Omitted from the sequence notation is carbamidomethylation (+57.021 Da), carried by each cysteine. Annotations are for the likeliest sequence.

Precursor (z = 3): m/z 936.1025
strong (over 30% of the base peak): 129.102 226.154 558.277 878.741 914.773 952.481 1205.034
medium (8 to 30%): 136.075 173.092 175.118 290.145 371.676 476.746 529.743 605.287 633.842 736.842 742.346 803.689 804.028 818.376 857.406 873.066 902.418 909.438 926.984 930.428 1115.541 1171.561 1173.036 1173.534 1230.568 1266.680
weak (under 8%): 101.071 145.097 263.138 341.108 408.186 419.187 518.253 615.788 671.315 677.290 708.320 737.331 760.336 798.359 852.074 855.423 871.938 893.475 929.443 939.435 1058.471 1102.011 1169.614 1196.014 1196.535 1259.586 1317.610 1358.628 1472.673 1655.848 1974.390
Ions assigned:
101.071: immonium Q
136.075: immonium Y
145.097: a2
173.092: b2
175.118: y1
226.154: PK internal
290.145: y2
371.676: y6^2
419.187: y3
476.746: y8^2
518.253: y4
529.743: b10^2
558.277: y9^2
605.287: y5
615.788: y10^2
736.842: y12^2
742.346: y6
818.376: y13^2
855.423: y7
878.741: y22^3
902.418: y23^3
914.773: precursor-64^3
929.443: b9
930.428: precursor-17^3
939.435: y15^2
952.481: y8
1058.471: b10
1115.541: y9
1171.561: b11
1173.036: y20-64^2
1173.534: y20-64^2 isotope
1205.034: y20^2
1230.568: y10
1317.610: y22^2
1358.628: y11
1472.673: y12
Sequences that fit:
1) TAPKPTM[+15.9949]ADELYNQDYPIHSVEDR, probability 99%
Chemical formula: C121H184N32O43S
Share of listed intensity explained: 74%
Bond coverage: 18 of 23
Source protein: Glycine amidinotransferase, mitochondrial (GATM, P50440)
Organism: Homo sapiens
Neutral mass: 2805.286 Da
Residues the ladder does not order: P3-K4, P5-D9

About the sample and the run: Organism(s): Homo sapiens. Sample details: clinical group: histologically normal; time: adult; material: liver; extract: basic reversed-phase peptide fractionation; method: basic reversed-phase fractionation, LTQ Orbitrap Velos; fraction: 17. Fragmentation = HCD.